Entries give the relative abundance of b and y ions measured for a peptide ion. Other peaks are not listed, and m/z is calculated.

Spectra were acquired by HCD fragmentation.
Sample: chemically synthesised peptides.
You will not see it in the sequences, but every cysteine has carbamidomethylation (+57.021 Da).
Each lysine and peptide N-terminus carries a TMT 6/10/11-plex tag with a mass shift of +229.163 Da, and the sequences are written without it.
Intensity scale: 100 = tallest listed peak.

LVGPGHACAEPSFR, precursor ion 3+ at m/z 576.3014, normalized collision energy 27
175.119=12 [y1+] 322.187=1 [y2+] 343.254=7 [b1+]
395.742=100 [b6++] 431.261=48 [b7++] 433.695=2 [y7++]
442.323=9 [b2+] 469.213=2 [y8++] 499.344=14 [b3+]
506.272=45 [y4+] 511.276=26 [b8++] 537.743=13 [y9++]
546.795=15 [b9++] 611.316=31 [b10++] 614.780=3 [y11++]
635.315=13 [y5+] 643.291=3 [y12++] 653.418=53 [b5+]
692.825=2 [y13++] 703.358=3 [b12++] 706.352=20 [y6+]
790.477=8 [b6+] 866.383=31 [y7+] 937.420=28 [y8+]

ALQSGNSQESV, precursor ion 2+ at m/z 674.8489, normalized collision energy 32
118.086=27 [y1+] 205.118=68 [y2+] 301.207=12 [b1+]
334.161=11 [y3+] 414.291=34 [b2+] 462.219=4 [y4+]
542.350=100 [b3+] 549.251=2 [y5+] 629.382=46 [b4+]
686.403=48 [b5+] 800.446=99 [b6+] 807.348=2 [y8+]
887.478=61 [b7+] 1015.537=46 [b8+] 1144.580=35 [b9+]
1231.612=1 [b10+]

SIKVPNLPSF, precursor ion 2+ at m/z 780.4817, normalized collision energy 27
253.118=2 [y2+] 317.202=3 [b1+] 350.171=29 [y3+]
430.286=2 [b2+] 463.255=4 [y4+] 492.336=1 [b5++]
549.358=20 [b6++] 605.900=100 [b7++] 654.426=4 [b8++]
674.351=12 [y6+] 697.942=17 [b9++] 773.419=2 [y7+]
787.544=6 [b3+] 886.613=17 [b4+] 1097.708=3 [b6+]
1130.677=1 [y8+] 1210.792=13 [b7+]

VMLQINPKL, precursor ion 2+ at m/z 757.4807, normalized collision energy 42
329.239=81 [b1+] 460.279=78 [b2+] 489.360=10 [y2+]
573.363=48 [b3+] 586.413=100 [y3+] 691.933=3 [b8++]
700.456=34 [y4+] 701.422=75 [b4+] 813.540=11 [y5+]
814.506=21 [b5+] 928.549=18 [b6+] 941.598=6 [y6+]
1054.682=4 [y7+] 1185.723=4 [y8+]

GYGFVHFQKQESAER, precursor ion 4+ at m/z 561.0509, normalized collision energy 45
175.119=53 [y1+] 287.192=16 [b1+] 304.162=3 [y2+]
375.199=4 [y3+] 445.740=6 [b6++] 450.255=20 [b2+]
462.231=16 [y4+] 507.276=84 [b3+] 508.291=23 [b9+++]
538.799=6 [y7++] 591.273=6 [y5+] 602.828=10 [y8++]
654.345=100 [b4+] 676.362=21 [y9++] 719.332=6 [y6+]
744.891=7 [y10++] 753.413=40 [b5+] 890.472=6 [b6+]

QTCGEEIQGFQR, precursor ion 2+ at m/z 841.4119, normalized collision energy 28
175.119=50 [y1+] 358.229=100 [b1+] 459.276=25 [b2+]
619.307=25 [b3+] 748.410=50 [y6+] 805.371=50 [b5+]
877.453=25 [y7+] 934.414=50 [b6+] 1047.498=25 [b7+]
1324.595=25 [y11+]